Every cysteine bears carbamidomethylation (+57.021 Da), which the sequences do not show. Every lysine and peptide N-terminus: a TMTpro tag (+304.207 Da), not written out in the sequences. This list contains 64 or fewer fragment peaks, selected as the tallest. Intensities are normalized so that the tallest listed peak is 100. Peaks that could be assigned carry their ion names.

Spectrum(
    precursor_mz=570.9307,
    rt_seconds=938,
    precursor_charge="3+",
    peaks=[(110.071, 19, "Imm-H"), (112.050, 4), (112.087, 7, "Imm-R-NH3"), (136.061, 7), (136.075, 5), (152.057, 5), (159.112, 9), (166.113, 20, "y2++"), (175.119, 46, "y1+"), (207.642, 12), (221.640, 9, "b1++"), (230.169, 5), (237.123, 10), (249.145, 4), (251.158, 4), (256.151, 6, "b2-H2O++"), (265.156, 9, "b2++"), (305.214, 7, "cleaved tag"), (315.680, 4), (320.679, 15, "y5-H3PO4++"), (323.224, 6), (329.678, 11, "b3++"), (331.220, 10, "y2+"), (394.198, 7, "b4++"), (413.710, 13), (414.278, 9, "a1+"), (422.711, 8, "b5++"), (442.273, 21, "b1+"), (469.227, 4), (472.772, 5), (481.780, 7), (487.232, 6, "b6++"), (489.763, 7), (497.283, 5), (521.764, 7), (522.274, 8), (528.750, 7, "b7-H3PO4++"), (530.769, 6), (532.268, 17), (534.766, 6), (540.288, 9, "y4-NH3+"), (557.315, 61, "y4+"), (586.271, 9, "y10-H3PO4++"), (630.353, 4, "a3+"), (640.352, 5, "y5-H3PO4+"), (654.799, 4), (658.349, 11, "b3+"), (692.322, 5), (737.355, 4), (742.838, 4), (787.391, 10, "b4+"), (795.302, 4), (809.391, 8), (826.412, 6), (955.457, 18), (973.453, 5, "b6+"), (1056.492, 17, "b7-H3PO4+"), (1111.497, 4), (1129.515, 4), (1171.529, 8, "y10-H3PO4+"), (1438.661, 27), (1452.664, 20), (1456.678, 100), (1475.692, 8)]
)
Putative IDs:
  HSEEGET[+79.9663]PERR [99%]
Chemical formula: C60[13C]7H109N20[15N]2O28P | Calculated monoisotopic mass: 1709.7695 Da | Cleavages seen: 9 of 10 | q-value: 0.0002 | Measured neutral mass: 1709.770 Da | Order not fixed by the main ion series: P8-E9

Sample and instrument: organism=Mus musculus. Digestion was done with trypsin. Note that the instrument was Orbitrap Fusion Lumos.